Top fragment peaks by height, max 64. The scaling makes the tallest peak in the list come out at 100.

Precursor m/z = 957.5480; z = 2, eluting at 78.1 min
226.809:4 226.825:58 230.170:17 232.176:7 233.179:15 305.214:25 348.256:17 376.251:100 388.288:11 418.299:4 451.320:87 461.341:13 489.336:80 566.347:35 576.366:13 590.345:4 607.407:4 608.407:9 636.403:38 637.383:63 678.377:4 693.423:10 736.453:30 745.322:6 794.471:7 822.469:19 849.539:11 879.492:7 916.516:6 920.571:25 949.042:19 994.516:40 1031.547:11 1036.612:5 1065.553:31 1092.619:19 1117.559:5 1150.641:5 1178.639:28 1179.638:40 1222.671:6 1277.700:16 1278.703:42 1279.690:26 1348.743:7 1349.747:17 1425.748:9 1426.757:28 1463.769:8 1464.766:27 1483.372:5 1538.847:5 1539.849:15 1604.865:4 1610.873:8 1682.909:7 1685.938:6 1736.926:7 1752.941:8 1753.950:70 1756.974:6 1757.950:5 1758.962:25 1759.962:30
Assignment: (+304.21)-AIFGEGDALVADK(+304.21) (prob. 0.99)
Modified residues: a TMTpro tag on the N-terminus and a TMTpro tag on K13; Formula: C74[13C]14H142N16[15N]4O26; Theoretical neutral mass: 1913.0755 Da; Matched intensity: 59%; Cleavages seen: 12 of 12; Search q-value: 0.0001; Taxon: Bdellovibrio bacteriovorus; Order not shown by the fragments: none
What each peak is: 305.21: intact tag | 348.26: a1 | 376.25: b1 | 451.32: y1 | 461.34: a2 | 489.34: b2 | 566.35: y2 | 608.41: a3 | 636.40: b3 | 637.38: y3 | 693.42: b4 | 736.45: y4 | 794.47: a5 | 822.47: b5 | 849.54: y5 | 879.49: b6 | 920.57: y6 | 994.52: b7 | 1065.55: b8 | 1092.62: y8 | 1150.64: a9 | 1178.64: b9 | 1179.64: b9 isotope | 1277.70: b10 | 1348.74: b11 | 1425.75: y11 | 1463.77: b12 | 1538.85: y12

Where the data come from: Biological source: Bdellovibrio bacteriovorus HD100. Recorded for this sample: strain: HD100 and K-12 MG1655; material: cell pellet; genotype: wild type; medium: Ca/HEPES buffer. The protease used was trypsin. The instrument was Orbitrap Fusion Lumos.